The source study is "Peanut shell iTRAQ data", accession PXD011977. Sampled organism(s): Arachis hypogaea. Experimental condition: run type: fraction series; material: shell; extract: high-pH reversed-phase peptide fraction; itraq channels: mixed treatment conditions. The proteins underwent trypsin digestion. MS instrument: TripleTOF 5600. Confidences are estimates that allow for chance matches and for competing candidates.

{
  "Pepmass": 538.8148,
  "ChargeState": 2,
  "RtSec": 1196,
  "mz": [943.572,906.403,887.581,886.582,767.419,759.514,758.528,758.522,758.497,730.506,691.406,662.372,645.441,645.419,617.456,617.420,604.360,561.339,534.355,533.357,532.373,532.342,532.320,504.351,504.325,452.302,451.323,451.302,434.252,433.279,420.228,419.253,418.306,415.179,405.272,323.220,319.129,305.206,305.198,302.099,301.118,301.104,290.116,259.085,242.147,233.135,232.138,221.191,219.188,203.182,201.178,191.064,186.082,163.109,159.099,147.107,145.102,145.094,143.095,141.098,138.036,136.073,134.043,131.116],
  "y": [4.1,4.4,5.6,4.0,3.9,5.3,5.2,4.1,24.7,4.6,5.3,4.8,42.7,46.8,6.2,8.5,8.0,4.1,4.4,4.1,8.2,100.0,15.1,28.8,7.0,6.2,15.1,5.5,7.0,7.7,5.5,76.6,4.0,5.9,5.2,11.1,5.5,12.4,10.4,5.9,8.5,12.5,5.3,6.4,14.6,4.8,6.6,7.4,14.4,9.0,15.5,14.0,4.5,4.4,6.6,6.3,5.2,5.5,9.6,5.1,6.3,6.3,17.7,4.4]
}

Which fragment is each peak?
{"134.043": "y1", "191.064": "y2", "319.129": "y3", "419.253": "b1", "532.342": "b2", "645.419": "b3", "758.497": "b4", "886.582": "b5", "943.572": "b6", "301.118": "y3-H2O", "302.099": "y3-NH3", "415.179": "y4-NH3", "504.351": "a2", "617.420": "a3", "730.506": "a4", "242.147": "internal-LQ"}

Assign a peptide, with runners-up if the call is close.
(+304.21)-NLILQGD
Assignment confidence: firm, 98%

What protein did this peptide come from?
Alpha-methyl-mannoside-specific lectin (Q70DJ5), residues 44 to 50; the same sequence is also encoded elsewhere (other genes: 14).

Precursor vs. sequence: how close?
Expected m/z 538.8163; deviation -2.8 ppm.

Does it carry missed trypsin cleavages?
None present.